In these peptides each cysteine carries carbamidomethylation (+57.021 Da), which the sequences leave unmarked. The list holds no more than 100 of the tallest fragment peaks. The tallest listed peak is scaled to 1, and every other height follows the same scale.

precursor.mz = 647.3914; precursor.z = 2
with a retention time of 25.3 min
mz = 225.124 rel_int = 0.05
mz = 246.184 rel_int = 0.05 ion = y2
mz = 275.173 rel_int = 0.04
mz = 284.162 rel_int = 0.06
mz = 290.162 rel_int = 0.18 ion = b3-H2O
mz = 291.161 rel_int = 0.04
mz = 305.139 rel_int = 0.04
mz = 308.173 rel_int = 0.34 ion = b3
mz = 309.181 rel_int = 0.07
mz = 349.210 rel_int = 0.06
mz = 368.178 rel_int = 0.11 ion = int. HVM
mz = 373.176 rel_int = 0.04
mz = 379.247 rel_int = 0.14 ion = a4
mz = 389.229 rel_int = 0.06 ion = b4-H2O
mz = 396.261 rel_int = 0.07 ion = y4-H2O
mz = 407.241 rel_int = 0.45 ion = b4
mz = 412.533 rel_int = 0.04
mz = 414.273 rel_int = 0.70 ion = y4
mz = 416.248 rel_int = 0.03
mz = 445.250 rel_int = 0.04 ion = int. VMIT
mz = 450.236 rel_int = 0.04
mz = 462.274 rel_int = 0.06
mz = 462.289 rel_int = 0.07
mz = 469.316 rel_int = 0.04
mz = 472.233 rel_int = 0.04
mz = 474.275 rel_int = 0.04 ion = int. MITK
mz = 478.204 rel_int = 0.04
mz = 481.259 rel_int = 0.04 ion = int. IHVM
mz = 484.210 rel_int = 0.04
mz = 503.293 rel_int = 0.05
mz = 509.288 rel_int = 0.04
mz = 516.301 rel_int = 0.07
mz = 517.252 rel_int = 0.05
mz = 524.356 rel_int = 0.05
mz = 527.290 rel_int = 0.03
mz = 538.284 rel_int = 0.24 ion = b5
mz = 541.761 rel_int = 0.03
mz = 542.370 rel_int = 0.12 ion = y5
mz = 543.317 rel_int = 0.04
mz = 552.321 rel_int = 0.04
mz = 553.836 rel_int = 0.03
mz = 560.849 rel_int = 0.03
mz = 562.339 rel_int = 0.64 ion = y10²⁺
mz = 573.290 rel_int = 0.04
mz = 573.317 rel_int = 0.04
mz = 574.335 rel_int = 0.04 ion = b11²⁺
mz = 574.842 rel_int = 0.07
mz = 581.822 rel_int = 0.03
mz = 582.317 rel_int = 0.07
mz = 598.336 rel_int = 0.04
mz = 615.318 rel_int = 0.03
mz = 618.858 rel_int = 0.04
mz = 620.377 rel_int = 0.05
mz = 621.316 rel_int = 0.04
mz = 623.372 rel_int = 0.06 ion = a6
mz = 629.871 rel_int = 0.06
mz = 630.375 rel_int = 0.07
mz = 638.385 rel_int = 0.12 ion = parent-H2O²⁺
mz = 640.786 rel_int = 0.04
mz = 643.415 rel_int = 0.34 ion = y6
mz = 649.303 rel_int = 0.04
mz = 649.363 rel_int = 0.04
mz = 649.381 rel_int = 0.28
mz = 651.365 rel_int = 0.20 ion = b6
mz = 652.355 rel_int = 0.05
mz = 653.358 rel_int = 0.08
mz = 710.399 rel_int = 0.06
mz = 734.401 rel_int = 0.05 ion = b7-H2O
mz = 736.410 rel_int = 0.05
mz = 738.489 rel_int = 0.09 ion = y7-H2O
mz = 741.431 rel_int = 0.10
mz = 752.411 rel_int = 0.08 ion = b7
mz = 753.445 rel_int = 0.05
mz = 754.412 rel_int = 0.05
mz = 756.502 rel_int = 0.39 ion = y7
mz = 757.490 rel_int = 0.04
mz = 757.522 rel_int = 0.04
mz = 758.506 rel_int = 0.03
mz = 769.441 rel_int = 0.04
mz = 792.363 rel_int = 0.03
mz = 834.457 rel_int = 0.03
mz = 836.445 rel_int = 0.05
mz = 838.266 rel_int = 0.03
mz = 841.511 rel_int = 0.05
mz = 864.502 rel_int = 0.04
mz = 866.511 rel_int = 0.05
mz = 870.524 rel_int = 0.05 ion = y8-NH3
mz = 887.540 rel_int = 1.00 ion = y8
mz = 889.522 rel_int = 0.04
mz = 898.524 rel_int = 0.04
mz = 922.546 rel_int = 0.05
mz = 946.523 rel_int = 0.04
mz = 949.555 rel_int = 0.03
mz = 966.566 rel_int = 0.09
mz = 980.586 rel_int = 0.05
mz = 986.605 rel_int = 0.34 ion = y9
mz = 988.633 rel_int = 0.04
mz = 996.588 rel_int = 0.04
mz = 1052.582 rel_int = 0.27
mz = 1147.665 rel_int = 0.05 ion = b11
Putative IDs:
- GIHVMITKPAVK | 99%
Modifications: none
Error: +3.4 ppm
Matched intensity: 61%
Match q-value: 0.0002
Stretches of unproven order: G1-I2, P9-A10

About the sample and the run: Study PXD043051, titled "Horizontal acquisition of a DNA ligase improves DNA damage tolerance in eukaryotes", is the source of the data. Sample organism: Adineta vaga. Recorded for this sample: material: whole animal soluble protein extract. The protein sample was treated with trypsin for digestion. The instrument in this experiment was timsTOF Pro.